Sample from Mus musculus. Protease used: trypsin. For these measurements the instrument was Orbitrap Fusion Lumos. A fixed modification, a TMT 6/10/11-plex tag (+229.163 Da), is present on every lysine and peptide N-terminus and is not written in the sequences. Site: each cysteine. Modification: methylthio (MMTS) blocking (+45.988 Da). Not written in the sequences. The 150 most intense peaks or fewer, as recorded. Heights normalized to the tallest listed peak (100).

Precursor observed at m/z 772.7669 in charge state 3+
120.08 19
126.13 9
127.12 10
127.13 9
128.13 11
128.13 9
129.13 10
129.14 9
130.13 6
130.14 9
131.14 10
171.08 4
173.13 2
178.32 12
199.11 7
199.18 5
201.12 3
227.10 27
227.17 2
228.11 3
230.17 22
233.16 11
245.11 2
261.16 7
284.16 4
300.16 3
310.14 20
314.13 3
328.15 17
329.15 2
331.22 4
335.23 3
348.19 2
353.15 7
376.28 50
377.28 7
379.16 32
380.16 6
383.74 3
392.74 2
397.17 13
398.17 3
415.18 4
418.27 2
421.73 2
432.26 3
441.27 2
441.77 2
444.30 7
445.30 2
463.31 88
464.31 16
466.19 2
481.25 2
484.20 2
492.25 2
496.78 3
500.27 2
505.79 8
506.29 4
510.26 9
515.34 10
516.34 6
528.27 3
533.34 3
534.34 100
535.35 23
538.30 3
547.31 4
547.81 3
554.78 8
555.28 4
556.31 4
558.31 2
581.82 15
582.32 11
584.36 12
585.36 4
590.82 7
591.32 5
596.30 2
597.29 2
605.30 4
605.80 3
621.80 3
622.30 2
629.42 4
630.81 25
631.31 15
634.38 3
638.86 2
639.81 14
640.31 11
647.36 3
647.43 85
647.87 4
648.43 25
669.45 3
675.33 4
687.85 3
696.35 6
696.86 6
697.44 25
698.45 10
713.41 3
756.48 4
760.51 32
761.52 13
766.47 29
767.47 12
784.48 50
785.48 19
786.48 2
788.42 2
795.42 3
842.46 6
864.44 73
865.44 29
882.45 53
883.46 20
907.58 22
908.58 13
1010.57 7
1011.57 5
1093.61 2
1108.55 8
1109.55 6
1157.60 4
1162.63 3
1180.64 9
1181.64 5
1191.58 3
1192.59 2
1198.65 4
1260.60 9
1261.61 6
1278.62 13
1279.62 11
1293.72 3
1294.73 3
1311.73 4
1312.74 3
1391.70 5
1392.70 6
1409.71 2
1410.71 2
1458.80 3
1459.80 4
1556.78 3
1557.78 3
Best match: TLAS(+79.97)LSPETSLFIIASK
Estimated confidence: 99%
Mods: phosphorylation on S4
Chemical formula: C97[13C]8H177N20[15N]2O33P
Error: -0.3 ppm
Intensity explained: 74%
Cleavages seen: 12 of 16
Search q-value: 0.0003
Peak labels: y3 = 534.34, y2 = 463.31, y4 = 647.43, b6-H2O = 864.44, b6 = 882.45, y1 = 376.28, b6-H3PO4 = 784.48, y5 = 760.51, b6-H2O 13C = 865.44, internal-PE = 227.10, b5-H3PO4 = 697.44, y4 13C = 648.43, y3 13C = 535.35, y6 = 907.58, tag ion = 230.17, b6 13C = 883.46, internal-PET-H2O = 310.14, immonium F = 120.08, b6-H3PO4 13C = 785.48, internal-PET = 328.15, y2 13C = 464.31, b10-H2O = 1278.62, y6 13C = 908.58, y5 13C = 761.52, b4-H3PO4 = 584.36, b10-H2O 13C = 1279.62, internal-LF-CO = 233.16, reporter = 128.13, reporter = 127.12, reporter = 131.14, reporter = 129.13, b3 = 515.34, b5-H3PO4 13C = 698.45, reporter = 127.13, reporter = 130.14, reporter = 128.13, reporter = 126.13, reporter = 129.14, b8 = 1108.55, b2 = 444.30, internal-LF = 261.16, internal-PE-CO = 199.11, y1 13C = 377.28, b8-H3PO4 = 1010.57, b11-H2O 13C = 1392.70, reporter = 130.13, b8 13C = 1109.55, y3-H2O = 516.34, internal-II-CO = 199.18, b8-H3PO4 13C = 1011.57, b11-H2O = 1391.70, internal-SPET = 415.18, b4-H3PO4 13C = 585.36, b11-H3PO4 = 1311.73, b12-H3PO4 13C = 1459.80, y4-H2O = 629.42, b1 = 331.22, b10-H3PO4 = 1198.65, internal-PETSLF = 675.33, b5 = 795.42, b12 13C = 1557.78, internal-PETSL = 528.27, b11-H3PO4 13C = 1312.74, b12 = 1556.78, b9-H2O = 1191.58, internal-SPE = 314.13, internal-PE 13C = 228.11, b12-H3PO4 = 1458.80, internal-LS = 201.12, internal-II = 227.17, y2-H2O = 445.30, internal-PET 13C = 329.15, b9-H2O 13C = 1192.59, b6-H3PO4 13C2 = 786.48, internal-SLF = 348.19, internal-LS-CO = 173.13, b11 13C = 1410.71, b11 = 1409.71